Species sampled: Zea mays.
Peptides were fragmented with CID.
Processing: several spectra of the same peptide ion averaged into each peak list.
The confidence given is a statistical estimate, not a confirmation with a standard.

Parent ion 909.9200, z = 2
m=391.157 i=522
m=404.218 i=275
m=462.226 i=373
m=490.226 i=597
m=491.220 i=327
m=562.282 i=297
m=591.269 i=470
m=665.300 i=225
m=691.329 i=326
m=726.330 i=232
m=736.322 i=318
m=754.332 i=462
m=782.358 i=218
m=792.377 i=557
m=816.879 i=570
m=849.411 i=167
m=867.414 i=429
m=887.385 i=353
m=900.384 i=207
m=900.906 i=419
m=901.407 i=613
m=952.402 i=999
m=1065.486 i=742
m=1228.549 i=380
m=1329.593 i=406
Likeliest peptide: GEFGVTYLC[Carbamidomethyl]TESATGAR - very strong, 99%
Mods: carbamidomethylation on C9; Elemental formula: C77H119N21O28S; Monoisotopic mass: 1817.8254 Da; Bond coverage: 10 of 16; Residues whose order the peaks leave open: G1-E2, F3-G4, S12-A13, T14-R17
Peak identities: 391.16 = b4 | 404.22 = y4 | 462.23 = a5 | 490.23 = b5 | 562.28 = y6 | 591.27 = b6 | 665.30 = y12^2 | 691.33 = y7 | 726.33 = a7 | 736.32 = b7-H2O | 754.33 = b7 | 792.38 = y8 | 816.88 = y15^2 | 849.41 = b8-H2O | 867.41 = b8 | 900.91 = precursor-H2O^2 | 901.41 = precursor-H2O^2+i | 952.40 = y9 | 1065.49 = y10 | 1228.55 = y11 | 1329.59 = y12